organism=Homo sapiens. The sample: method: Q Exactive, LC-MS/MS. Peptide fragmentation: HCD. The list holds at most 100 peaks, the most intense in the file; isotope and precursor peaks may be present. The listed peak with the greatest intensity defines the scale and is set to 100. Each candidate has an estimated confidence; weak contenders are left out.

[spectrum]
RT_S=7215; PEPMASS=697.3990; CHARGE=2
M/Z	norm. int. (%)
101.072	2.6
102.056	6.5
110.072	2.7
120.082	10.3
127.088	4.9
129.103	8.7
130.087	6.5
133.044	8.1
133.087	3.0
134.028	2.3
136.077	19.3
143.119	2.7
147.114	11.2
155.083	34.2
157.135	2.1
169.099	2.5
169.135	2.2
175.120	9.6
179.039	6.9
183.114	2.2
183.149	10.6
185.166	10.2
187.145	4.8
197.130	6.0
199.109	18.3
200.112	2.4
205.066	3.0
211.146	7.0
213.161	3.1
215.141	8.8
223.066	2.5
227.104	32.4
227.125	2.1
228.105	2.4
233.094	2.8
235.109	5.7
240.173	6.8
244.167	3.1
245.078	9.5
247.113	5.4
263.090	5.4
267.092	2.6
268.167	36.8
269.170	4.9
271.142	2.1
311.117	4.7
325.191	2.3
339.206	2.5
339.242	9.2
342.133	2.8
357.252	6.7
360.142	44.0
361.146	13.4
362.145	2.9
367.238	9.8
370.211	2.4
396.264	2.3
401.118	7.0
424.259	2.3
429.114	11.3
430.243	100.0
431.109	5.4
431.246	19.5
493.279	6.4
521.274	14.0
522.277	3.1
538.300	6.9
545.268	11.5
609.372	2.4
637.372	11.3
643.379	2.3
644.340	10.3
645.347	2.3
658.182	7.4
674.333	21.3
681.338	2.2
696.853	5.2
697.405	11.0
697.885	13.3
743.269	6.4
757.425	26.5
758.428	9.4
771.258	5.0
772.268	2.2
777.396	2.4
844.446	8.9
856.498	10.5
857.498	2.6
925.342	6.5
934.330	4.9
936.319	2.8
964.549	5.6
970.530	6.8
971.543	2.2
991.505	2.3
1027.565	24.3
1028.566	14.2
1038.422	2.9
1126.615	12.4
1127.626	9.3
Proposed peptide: PGIVGNVLVDPSAR
Assignment confidence: 99%
Other contenders: -
Mods: none | Formula: C61H104N18O19 | Calculated monoisotopic mass: 1392.7725 Da | Precursor mass error: +7.8 ppm | Explained intensity: 49% | Backbone bonds with an ion: 10 of 13 | Protein match: Mannose-1-phosphate guanylyltransferase catalytic subunit beta (GMPPB, Q9Y5P6) | Residues: 248-261
Peak labels:
430.243 y4
268.167 b3
155.083 b2
757.425 y7
1027.565 y10
431.246 y4 M+1
1028.566 y10 M+1
521.274 b6-NH3
1126.615 y11
545.268 y5
637.372 b7
856.498 y8
644.340 y6
185.166 int IV-CO
367.238 b4
175.120 y1
758.428 y7 M+1
1127.626 y11 M+1
339.242 a4
538.300 b6
240.173 a3
970.530 y9
964.549 b10
127.088 a2
269.170 b3 M+1
213.161 int IV
522.277 b6-NH3 M+1
857.498 y8 M+1
370.211 y7-H2O^2+
609.372 a7
645.347 y6 M+1
424.259 b5
396.264 a5
271.142 int VGN